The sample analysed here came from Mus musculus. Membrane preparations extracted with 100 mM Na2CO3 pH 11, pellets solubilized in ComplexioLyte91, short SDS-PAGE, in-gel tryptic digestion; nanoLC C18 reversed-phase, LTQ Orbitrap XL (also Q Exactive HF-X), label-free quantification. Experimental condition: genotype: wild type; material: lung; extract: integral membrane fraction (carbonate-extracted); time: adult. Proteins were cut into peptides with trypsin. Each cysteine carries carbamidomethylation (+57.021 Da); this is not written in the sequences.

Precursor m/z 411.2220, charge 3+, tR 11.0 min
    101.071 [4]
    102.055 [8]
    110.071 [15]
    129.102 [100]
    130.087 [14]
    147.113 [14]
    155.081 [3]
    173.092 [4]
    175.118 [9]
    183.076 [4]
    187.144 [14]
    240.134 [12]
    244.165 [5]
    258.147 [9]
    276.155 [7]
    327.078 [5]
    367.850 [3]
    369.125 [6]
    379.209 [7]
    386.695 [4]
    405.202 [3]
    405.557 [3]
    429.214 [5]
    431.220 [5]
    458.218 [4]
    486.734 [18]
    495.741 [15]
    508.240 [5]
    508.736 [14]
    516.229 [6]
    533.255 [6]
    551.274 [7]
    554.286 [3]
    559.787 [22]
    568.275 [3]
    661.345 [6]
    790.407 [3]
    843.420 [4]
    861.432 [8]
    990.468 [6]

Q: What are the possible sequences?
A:
1) LKEAEKQEEK	99%

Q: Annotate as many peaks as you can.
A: 129.10: y1-H2O; 559.79: y9^2+; 486.73: y8-H2O^2+; 495.74: y8^2+; 130.09: y1-NH3; 147.11: y1; 258.15: y2-H2O; 102.06: Imm-E; 861.43: y7; 276.16: y2; 551.27: y9-NH3^2+; 990.47: y8; 516.23: y4-NH3; 533.26: y4; 661.35: y5; 431.22: y7^2+; 101.07: Imm-Q; 843.42: y7-H2O; 386.70: y6-H2O^2+; 790.41: y6; 554.29: b5-NH3; 405.20: y3

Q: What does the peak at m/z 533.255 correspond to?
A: m/z 533.255 = y4; the last 4 residues (QEEK), charge 1+.

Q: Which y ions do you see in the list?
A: y1, y2, y3, y4, y5, y6, y7, y8 and y9.

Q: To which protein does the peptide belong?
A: SLIT-ROBO Rho GTPase-activating protein 1 (Srgap1, Q91Z69), residues 182 to 191 (other genes whose proteins hold it: 2).